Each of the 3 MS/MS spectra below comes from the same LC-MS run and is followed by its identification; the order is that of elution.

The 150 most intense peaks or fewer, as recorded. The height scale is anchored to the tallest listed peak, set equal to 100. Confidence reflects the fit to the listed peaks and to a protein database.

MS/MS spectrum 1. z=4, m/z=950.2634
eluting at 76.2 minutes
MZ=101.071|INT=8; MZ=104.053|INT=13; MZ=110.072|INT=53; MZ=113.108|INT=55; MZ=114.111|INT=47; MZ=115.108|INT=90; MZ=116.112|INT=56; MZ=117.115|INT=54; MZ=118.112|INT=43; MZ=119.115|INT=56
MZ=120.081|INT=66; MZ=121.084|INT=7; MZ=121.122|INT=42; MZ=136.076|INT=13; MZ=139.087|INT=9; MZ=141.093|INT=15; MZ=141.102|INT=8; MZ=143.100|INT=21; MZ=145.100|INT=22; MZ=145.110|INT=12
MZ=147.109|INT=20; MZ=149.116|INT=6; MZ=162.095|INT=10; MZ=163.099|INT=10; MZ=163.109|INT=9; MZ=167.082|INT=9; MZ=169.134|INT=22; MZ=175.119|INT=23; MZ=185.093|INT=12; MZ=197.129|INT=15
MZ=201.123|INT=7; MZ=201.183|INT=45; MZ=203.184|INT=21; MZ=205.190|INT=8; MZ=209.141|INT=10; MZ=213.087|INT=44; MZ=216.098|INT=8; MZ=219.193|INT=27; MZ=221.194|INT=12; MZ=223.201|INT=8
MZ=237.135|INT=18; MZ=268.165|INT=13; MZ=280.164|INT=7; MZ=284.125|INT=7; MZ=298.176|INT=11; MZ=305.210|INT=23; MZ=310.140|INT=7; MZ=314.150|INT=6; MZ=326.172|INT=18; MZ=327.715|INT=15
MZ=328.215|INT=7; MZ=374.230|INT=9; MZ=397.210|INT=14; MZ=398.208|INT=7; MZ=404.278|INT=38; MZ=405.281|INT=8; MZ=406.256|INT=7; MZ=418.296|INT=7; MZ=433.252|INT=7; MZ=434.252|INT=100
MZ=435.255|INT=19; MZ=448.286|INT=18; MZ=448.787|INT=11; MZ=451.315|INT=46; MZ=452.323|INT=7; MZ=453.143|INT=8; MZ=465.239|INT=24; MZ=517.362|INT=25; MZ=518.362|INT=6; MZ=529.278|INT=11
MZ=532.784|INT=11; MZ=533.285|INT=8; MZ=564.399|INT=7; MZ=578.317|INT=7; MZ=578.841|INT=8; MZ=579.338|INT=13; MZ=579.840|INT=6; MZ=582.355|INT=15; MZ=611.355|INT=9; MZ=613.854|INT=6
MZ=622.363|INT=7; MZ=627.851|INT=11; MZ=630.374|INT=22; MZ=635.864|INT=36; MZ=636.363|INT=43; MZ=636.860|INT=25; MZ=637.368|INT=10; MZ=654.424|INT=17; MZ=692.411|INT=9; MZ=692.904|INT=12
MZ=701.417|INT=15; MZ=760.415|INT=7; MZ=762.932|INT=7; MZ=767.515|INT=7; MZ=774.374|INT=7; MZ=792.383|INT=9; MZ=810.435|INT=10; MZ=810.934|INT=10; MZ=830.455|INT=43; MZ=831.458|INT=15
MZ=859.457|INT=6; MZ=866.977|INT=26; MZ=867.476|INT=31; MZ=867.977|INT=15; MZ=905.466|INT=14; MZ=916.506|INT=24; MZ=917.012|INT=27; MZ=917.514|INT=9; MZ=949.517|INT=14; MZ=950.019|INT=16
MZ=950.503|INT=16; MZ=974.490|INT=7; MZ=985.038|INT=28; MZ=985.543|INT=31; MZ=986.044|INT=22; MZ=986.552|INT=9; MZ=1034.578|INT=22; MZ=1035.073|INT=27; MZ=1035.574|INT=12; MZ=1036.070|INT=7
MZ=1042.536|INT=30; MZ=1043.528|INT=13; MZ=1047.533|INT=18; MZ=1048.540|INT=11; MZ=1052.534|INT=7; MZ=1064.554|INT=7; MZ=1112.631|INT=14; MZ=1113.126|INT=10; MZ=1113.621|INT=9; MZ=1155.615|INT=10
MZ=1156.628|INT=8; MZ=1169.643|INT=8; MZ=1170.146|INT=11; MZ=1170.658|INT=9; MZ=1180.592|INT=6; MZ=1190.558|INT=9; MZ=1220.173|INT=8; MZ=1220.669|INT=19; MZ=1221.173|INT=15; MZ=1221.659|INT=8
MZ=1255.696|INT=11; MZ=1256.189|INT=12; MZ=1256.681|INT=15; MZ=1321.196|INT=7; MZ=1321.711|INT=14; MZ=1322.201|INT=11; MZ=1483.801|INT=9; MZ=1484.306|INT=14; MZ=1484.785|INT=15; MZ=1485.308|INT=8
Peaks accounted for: y1 +R = 175.119, y4 +PQE = 529.278, y9 = 1064.554, y9^2+ = 532.784, y10^3+ +Q = 398.208, y14^2+ = 810.435, y15^2+ +I = 866.977, y15^3+ = 578.317, y16^2+ +V = 916.506, y17^2+ +H = 985.038, y18^2+ +V = 1034.578, y20^2+ +GV = 1112.631, y21^2+ +N = 1169.643, y22^2+ +T = 1220.173, y23^2+ +A = 1255.696, y24^2+ +M = 1321.196, y27^2+ +PDI = 1483.801, b1 +(+304.21)-E = 434.252, b3 +PV = 630.374, b4 +A = 701.417, b5 +E = 830.455, b7 +PD = 1042.536, b8 +I = 1155.615, y9-NH3 = 1047.533, b16-NH3^2+ = 974.490, a1 = 406.256, internal PVA = 268.165, internal PDI = 326.172, internal PVAE = 397.210, Q immonium = 101.071, M immonium = 104.053, H immonium = 110.072, reporter = 113.108, reporter = 114.111, reporter = 115.108, reporter = 116.112, reporter = 117.115, reporter = 118.112, reporter = 119.115, reporter = 121.122, b1 13C = 435.255, y9^2+ 13C = 533.285, y14^2+ 13C = 810.934, b5 13C = 831.458, y15^2+ 13C = 867.476, y15^2+ 13C2 = 867.977, y16^2+ 13C = 917.012, y16^2+ 13C2 = 917.514, y17^2+ 13C = 985.543, y17^2+ 13C2 = 986.044, y17^2+ 13C3 = 986.552, y18^2+ 13C = 1035.073, y18^2+ 13C2 = 1035.574, y18^2+ 13C3 = 1036.070, y9-NH3 13C = 1048.540, y20^2+ 13C = 1113.126, y20^2+ 13C2 = 1113.621, b8 13C = 1156.628, y21^2+ 13C = 1170.146, y22^2+ 13C = 1220.669, y22^2+ 13C2 = 1221.173, y23^2+ 13C = 1256.189, y23^2+ 13C2 = 1256.681, y27^2+ 13C = 1484.306
Sequence: (+304.21)-EPVAEPDIMATNGVVHVITNVLQPPANRPQER selected as M+2
ID confidence: probable
Other possibilities: none in contention
Elemental formula: C158[13C]7H271N48[15N]O51S; Bond coverage: 19 of 31; From protein: Transforming growth factor-beta-induced protein ig-h3 (TGFBI, Q15582); Measured neutral mass: 3797.024 Da (M+2 peak)

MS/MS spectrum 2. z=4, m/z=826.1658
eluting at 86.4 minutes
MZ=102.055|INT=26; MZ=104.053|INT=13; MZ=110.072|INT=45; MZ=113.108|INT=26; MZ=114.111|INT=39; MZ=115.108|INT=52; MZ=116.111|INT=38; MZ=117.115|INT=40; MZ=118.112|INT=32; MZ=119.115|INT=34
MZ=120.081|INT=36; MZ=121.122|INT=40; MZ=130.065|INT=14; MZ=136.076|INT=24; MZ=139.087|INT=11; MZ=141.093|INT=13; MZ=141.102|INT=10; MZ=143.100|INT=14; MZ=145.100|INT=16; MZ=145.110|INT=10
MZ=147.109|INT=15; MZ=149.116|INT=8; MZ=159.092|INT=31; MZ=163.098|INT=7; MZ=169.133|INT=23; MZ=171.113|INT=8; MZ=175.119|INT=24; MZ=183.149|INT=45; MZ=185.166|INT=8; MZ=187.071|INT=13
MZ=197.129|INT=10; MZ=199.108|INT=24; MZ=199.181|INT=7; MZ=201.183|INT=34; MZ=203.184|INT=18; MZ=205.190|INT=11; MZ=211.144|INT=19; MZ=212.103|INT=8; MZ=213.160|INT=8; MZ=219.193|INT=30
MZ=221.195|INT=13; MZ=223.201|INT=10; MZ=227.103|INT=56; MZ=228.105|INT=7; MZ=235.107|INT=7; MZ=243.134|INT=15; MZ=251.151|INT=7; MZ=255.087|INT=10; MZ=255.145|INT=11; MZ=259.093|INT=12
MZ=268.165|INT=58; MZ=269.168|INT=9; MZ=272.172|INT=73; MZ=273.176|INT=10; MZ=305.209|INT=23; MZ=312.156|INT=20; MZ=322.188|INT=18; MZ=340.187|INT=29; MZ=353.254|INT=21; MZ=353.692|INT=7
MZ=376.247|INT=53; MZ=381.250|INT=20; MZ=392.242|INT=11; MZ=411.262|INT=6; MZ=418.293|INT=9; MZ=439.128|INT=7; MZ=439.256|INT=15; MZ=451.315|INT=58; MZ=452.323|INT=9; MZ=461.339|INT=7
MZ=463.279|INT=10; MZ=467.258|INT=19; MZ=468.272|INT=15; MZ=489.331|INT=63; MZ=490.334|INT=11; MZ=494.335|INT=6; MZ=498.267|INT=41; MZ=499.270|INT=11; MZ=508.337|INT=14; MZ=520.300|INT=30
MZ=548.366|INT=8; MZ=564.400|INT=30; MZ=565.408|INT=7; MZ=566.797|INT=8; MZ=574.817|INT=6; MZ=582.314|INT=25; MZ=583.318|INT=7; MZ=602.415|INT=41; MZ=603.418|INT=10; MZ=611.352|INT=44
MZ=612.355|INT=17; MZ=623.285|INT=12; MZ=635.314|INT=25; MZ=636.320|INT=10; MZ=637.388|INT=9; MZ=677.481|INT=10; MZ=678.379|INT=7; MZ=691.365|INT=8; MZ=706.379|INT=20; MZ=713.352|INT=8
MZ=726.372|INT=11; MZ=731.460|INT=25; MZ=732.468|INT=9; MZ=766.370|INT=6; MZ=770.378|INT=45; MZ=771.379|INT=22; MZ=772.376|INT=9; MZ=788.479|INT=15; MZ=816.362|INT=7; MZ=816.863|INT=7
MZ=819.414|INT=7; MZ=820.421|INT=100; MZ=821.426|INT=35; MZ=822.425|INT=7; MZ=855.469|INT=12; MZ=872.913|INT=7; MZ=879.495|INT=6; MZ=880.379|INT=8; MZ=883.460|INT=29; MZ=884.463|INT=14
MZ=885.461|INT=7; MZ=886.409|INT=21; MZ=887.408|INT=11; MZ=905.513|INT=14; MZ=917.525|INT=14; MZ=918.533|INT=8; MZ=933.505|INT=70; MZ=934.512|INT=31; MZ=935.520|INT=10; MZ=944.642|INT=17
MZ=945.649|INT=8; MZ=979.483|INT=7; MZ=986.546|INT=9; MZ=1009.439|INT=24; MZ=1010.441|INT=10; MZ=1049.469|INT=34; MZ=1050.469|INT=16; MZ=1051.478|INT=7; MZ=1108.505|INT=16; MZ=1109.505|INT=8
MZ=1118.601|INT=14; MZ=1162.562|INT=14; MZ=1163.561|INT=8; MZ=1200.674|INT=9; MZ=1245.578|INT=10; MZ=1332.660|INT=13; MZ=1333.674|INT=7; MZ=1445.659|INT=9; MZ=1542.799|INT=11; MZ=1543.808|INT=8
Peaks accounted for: y1 +R = 175.119, y2 +F = 322.188, y5 +PSE = 635.314, y8 +ENM = 1009.439, y9 +V = 1108.505, y10 +H = 1245.578, y10^2+ = 623.285, y12 +AE = 1445.659, y13^2+ +W = 816.362, y14^2+ +I = 872.913, b1 +(+304.21)-A = 376.247, b2 +L = 489.331, b3 +L = 602.415, b4 +E = 731.460, b5 +G = 788.479, b6 +E = 917.525, b8 +SN = 1118.601, b7-H2O = 986.546, a2 = 461.339, internal PEI = 340.187, internal PEIV = 439.256, E immonium = 102.055, M immonium = 104.053, H immonium = 110.072, W immonium = 159.092, reporter = 113.108, reporter = 114.111, reporter = 115.108, reporter = 116.111, reporter = 117.115, reporter = 118.112, reporter = 119.115, reporter = 121.122, b2 13C = 490.334, b3 13C = 603.418, y5 13C = 636.320, b4 13C = 732.468, y13^2+ 13C = 816.863, b6 13C = 918.533, y8 13C = 1010.441, y9 13C = 1109.505
Sequence: (+304.21)-ALLEGESNPEIVIWAEHVENMPSEFR selected as M+1
ID confidence: secure
Other possibilities: none in contention
Elemental formula: C140[13C]7H226N37[15N]O46S; Bond coverage: 16 of 25; From protein: Synemin (SYNM, O15061); Measured neutral mass: 3300.634 Da (M+1 peak)

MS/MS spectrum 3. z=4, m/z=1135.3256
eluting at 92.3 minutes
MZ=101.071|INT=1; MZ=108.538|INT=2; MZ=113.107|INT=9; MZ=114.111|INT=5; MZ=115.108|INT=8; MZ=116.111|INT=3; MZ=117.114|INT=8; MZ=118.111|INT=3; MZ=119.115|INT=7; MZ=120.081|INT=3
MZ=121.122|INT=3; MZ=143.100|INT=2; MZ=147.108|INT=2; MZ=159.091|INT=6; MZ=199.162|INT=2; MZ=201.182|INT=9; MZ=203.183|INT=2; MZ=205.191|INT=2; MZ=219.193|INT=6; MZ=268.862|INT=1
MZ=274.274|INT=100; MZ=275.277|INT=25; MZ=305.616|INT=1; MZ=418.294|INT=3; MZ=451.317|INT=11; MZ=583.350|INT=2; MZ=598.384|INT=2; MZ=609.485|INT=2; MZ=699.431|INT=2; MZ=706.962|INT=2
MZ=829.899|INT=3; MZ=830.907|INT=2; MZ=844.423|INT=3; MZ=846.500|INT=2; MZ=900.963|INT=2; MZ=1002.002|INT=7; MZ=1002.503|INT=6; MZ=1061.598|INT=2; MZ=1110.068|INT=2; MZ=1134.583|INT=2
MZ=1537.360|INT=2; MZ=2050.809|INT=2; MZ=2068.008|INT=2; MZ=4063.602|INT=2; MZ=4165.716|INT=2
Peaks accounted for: y1 +K(+304.21) = 451.317, y2 +F = 598.384, y3 +T = 699.431, y4 +F = 846.500, y6 +SQ = 1061.598, b5^2+ = 583.350, b9^2+ = 844.423, b10^2+ +L = 900.963, b12^2+ +SD = 1002.002, Q immonium = 101.071, W immonium = 159.091, reporter = 113.107, reporter = 114.111, reporter = 115.108, reporter = 116.111, reporter = 117.114, reporter = 118.111, reporter = 119.115, reporter = 121.122, b12^2+ 13C = 1002.503
Sequence: (+304.21)-EALK(+304.21)DEYDDLSDLTAAQQETLSDWESQFTFK(+304.21) selected as M+2
ID confidence: probable
Other possibilities: none in contention
Elemental formula: C180[13C]21H307N46[15N]3O69; Bond coverage: 9 of 30; From protein: Membrane-associated progesterone receptor component 1 (PGRMC1, O00264); Measured neutral mass: 4537.273 Da (M+2 peak)

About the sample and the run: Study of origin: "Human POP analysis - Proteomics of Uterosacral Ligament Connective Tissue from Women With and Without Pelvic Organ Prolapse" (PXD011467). The sample comes from Homo sapiens. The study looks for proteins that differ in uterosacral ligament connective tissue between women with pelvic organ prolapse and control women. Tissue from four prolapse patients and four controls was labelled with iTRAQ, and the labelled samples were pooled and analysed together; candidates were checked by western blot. Experimental condition: material: uterosacral ligament connective tissue. Proteins were digested with trypsin. The instrument in this experiment was Q Exactive.